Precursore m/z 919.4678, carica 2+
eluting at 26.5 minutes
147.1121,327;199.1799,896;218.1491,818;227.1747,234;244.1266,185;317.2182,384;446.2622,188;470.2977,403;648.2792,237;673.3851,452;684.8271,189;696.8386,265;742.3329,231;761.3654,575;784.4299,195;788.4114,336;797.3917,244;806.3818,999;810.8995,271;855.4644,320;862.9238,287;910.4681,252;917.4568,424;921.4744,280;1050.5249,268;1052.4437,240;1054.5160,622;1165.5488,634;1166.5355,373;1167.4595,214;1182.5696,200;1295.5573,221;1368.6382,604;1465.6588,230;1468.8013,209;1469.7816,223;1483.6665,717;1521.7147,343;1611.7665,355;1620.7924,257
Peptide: IIKDGEQHEDLNEVAK
Certainty: near certain, 99%
Molecular formula: C78H128N22O29
Precursor error: -0.4 ppm
Intensity explained: 86%
Taxon: Homo sapiens
Peak identities:
m/z 147.1121: y1
m/z 199.1799: a2
m/z 218.1491: y2
m/z 227.1747: b2
m/z 244.1266: internal KD
m/z 317.2182: y3
m/z 446.2622: y4
m/z 470.2977: b4
m/z 673.3851: y6
m/z 684.8271: y12++
m/z 696.8386: b12++
m/z 742.3329: y13++
m/z 761.3654: b13++
m/z 784.4299: b7
m/z 788.4114: y7
m/z 797.3917: y14-H2O++
m/z 806.3818: y14++
m/z 810.8995: b14++
m/z 862.9238: y15++
m/z 910.4681: precursor-H2O++
m/z 917.4568: y8
m/z 921.4744: b8
m/z 1050.5249: b9
m/z 1054.5160: y9
m/z 1165.5488: b10
m/z 1182.5696: y10
m/z 1368.6382: y12
m/z 1465.6588: y13-H2O
m/z 1483.6665: y13
m/z 1521.7147: b13
m/z 1611.7665: y14
m/z 1620.7924: b14

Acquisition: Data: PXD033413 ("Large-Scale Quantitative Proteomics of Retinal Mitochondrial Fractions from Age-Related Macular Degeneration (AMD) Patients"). Source organism: Homo sapiens. The digesting enzyme was trypsin. The measurements were made on Orbitrap Fusion Lumos.